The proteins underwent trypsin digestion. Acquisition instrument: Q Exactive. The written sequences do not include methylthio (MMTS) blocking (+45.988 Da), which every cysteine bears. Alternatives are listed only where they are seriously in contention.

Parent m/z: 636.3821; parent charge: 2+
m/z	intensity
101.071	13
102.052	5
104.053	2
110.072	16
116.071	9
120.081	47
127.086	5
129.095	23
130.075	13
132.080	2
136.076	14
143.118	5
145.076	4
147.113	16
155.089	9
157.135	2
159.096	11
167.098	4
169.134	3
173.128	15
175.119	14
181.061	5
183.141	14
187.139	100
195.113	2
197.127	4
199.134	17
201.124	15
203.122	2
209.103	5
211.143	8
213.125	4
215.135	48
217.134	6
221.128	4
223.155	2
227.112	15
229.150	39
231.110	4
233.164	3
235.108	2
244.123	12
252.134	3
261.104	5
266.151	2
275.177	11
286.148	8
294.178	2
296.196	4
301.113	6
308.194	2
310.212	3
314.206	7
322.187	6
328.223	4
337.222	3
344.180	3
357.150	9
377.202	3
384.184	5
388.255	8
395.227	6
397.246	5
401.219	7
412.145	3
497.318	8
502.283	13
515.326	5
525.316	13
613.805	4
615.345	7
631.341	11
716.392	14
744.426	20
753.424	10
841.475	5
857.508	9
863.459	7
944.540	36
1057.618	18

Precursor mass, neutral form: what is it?
1270.750 Da, from (m/z − 1.00728) × 2.

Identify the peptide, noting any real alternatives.
1. TLISLLENLGAK: very strong

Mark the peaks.
y1 at 147.113; b2-H2O at 197.127; y2-NH3 at 201.124; int(LIS-H2O) at 296.196; b3-H2O at 310.212; int(LIS) at 314.206; b3 at 328.223; y4 at 388.255; b4-H2O at 397.246; y6 at 631.341; y7 at 744.426; y8 at 857.508; y9 at 944.540; y10 at 1057.618

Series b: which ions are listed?
b3.

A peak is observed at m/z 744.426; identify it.
m/z: 744.426 | Ion: y7 | Description: the last 7 residues (LENLGAK), charge 1+

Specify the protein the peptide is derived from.
UDP-N-acetylglucosamine 1-carboxyvinyltransferase (murA, A8FLR7), residues 52 to 63.

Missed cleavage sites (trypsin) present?
The peptide contains none.